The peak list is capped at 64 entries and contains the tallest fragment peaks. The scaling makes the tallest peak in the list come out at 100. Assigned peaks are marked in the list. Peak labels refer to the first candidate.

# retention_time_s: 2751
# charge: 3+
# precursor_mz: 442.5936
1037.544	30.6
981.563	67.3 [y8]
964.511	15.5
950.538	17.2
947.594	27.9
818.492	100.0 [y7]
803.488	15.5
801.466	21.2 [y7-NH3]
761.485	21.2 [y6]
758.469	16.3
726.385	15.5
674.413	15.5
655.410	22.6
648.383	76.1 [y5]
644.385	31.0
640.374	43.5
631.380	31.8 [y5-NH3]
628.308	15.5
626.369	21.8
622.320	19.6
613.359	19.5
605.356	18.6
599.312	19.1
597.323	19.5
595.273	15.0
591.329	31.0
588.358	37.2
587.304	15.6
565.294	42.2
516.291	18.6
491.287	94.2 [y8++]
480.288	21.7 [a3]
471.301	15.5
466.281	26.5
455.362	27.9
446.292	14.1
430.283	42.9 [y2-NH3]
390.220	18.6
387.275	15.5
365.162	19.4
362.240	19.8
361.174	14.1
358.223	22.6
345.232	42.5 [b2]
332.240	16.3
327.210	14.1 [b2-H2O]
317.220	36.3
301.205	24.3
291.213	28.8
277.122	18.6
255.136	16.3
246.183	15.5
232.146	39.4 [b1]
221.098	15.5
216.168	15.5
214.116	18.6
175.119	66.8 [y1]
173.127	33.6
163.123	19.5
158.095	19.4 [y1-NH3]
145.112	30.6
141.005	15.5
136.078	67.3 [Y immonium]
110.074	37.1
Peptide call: (+144.10)-SLYGLGGSK(+144.10)R
Estimated confidence: almost certain, 99%
Monoisotopic mass: 1324.7707 Da
Matched intensity: 40%
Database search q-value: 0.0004
Neutral mass: 1324.759 Da
Residues the ladder does not order: G6-K9

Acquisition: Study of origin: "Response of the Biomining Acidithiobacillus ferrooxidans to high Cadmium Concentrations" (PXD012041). Sample organism: Acidithiobacillus ferrooxidans ATCC 53993. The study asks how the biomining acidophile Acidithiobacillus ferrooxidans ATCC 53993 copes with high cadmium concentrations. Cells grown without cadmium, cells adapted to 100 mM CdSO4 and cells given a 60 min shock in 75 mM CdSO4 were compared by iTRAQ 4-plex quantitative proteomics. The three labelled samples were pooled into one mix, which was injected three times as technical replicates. Sample details: strain: ATCC 53993; material: cells; itraq mix: control (114), adapted to 100 mM CdSO4 (115), 60 min shock in 75 mM CdSO4 (116). For digestion, trypsin was used. The mass spectrometer used for acquisition was TripleTOF 5600.